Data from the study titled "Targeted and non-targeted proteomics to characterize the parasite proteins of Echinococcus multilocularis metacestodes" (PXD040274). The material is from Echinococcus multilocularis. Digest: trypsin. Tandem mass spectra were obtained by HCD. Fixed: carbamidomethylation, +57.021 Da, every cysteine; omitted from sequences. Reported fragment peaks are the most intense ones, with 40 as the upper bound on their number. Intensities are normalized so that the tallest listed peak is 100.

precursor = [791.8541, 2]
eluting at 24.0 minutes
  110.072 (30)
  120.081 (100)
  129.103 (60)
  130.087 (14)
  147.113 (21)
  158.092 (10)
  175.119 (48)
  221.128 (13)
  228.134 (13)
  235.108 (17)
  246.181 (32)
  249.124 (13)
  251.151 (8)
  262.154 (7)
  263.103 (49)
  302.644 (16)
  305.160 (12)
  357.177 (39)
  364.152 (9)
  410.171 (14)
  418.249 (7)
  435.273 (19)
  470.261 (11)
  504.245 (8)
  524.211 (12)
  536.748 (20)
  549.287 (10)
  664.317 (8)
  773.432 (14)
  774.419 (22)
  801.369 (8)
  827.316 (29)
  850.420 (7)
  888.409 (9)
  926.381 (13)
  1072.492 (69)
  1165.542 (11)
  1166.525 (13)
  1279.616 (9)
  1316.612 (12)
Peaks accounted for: 147.113 = y1 +K; 246.181 = y2 +V; 549.287 = y5 +STD; 664.317 = y6 +D; 801.369 = y7 +H; 888.409 = y8 +S; 1072.492 = y10 +PS; 536.748 = y10 2+; 263.103 = b2 +FD; 410.171 = b3 +F; 129.103 = y1-H2O; 130.087 = y1-NH3; 235.108 = a2; 221.128 = internal FT-CO; 249.124 = internal FT; 364.152 = internal DFT; 524.211 = internal PSSHD; 110.072 = H immonium; 120.081 = F immonium
Best candidate: FDFTPSSHDSTDVK [very high, 99%]
Mods: none
Molecular formula: C69H99N17O26
Precursor error: -0.7 ppm
Cleavages seen: 9 of 13
Protein match: Septin (EmuJ_000722500, A0A068Y4G4)
Position in protein: 66-79
Organism: Echinococcus multilocularis
Observed mass: 1581.694 Da